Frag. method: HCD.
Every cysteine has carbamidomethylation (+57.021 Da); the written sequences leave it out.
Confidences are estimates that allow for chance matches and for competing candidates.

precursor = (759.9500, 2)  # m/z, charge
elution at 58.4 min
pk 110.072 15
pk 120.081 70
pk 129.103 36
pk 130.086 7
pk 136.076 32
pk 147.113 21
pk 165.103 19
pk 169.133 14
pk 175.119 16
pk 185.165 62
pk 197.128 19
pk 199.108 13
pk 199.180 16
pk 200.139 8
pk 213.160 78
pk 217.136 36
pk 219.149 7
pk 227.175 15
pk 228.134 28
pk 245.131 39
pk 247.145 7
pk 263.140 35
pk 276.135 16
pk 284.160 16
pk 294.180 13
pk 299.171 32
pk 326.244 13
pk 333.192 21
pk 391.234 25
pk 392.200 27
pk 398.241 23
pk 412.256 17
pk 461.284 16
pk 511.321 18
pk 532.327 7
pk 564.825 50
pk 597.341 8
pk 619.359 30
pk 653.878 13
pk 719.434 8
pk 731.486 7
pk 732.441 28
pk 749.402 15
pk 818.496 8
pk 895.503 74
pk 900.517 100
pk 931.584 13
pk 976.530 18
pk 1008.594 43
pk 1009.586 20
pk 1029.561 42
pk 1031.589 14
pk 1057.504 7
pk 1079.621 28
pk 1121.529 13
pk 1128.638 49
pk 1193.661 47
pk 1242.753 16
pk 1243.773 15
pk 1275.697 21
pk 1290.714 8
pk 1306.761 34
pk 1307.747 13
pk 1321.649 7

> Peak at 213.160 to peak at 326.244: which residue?
The residue mass of leucine or isoleucine (L/I) is 113.084, which matches the gap of 113.084.

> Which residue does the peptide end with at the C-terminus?
K, lysine.

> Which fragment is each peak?
y1-H2O = 129.103, y1-NH3 = 130.086, immonium Y = 136.076, y1 = 147.113, a2 = 185.165, b2 = 213.160, LNA internal = 299.171, b3 = 326.244, y2 = 333.192, LLNA internal = 412.256, y3 = 461.284, b5 = 511.321, y4 = 532.327, y10^2+ = 597.341, y5 = 619.359, y11^2+ = 653.878, y6 = 732.441, y7 = 895.503, y8 = 1008.594, y9 = 1079.621, y10 = 1193.661, y11 = 1306.761

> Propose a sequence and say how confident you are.
VLLNAIYLSAKWK [90%]

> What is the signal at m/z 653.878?
The ion y11^2+ gives the peak at m/z 653.878; it corresponds to the last 11 residues (LNAIYLSAKWK), charge 2+.